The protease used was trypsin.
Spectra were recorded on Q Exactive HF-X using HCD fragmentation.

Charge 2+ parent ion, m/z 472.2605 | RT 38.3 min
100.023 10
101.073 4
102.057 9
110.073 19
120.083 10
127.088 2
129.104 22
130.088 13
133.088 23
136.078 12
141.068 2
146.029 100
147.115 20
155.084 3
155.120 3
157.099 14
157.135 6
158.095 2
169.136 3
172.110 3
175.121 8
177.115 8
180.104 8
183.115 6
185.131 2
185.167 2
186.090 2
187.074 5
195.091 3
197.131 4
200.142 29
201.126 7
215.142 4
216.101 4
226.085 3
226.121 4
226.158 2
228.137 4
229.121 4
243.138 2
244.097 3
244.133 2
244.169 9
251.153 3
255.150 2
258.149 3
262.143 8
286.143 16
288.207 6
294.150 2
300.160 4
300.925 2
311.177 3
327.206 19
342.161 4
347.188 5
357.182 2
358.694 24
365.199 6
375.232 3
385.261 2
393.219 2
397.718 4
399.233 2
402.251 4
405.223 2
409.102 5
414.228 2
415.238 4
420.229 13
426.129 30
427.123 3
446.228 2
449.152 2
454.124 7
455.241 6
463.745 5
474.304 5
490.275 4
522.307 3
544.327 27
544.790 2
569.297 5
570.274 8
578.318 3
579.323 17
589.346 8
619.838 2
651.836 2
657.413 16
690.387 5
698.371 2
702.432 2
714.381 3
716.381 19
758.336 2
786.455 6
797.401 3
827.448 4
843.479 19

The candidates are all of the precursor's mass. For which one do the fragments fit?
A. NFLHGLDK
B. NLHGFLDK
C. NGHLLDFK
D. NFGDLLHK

Choose B, NLHGFLDK. b and y ions matched: 5 for A, 9 for B, 3 for C and 3 for D.

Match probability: 98%
Peak identities:
110.073	immonium H
120.083	immonium F
129.104	y1-H2O
130.088	y1-NH3
147.115	y1
200.142	a2
228.137	b2
244.133	y2-H2O
262.143	y2
342.161	int. HGF
347.188	b3-H2O
358.694	y6++
365.199	b3
375.232	y3
415.238	y7++
463.745	prec-NH3++
569.297	b5
579.323	y5
698.371	y6-H2O
716.381	y6
797.401	b7
Likely interfering peptide: VGELAANIR (2+, m/z 471.78): b2 157.099, y1 175.121, b3 286.143, y2 288.207, y3 402.251, y5 544.327, y6 657.413, y7 786.455, y8 843.479